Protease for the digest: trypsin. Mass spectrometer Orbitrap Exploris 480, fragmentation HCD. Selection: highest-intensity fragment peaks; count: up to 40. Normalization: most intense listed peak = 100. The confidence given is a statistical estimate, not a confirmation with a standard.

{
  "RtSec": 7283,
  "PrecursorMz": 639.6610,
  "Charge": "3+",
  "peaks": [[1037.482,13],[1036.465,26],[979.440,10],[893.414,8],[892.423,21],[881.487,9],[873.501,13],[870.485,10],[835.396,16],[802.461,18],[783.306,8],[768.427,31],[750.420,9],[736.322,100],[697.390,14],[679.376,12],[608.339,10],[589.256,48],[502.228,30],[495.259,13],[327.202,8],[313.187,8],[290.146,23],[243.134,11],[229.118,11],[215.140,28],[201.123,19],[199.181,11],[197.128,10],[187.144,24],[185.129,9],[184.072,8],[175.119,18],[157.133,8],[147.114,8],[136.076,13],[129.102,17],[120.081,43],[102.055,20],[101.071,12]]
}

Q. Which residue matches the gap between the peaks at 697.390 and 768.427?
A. They sit 71.037 apart, and that matches alanine (A) (residue mass 71.037).

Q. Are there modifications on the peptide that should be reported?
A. None to report.

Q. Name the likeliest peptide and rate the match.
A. ELAQALAAIGSGVFSPDDR (99%)

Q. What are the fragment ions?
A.
imm Q	101.071
a1	102.055
imm F	120.081
internal LA-CO	157.133
y1	175.119
internal LA	185.129
a2	215.140
b2	243.134
y2	290.146
internal LAQ	313.187
internal ALAA	327.202
b5-H2O	495.259
y4	502.228
y5	589.256
b6-H2O	608.339
b7-H2O	679.376
b7	697.390
y6	736.322
b8-H2O	750.420
b8	768.427
y7	835.396
y8	892.423
y10	1036.465

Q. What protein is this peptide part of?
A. Alpha-1,4 glucan phosphorylase (glgP, Q1MBT0, Rhizobium johnstonii), residues 729 to 747 (shared; other genes: 10).

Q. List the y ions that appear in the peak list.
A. y1, y2, y4, y5, y6, y7, y8 and y10.

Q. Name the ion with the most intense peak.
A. Ion: y6. m/z: 736.322. Corresponds to the last 6 residues (FSPDDR), charge 1+.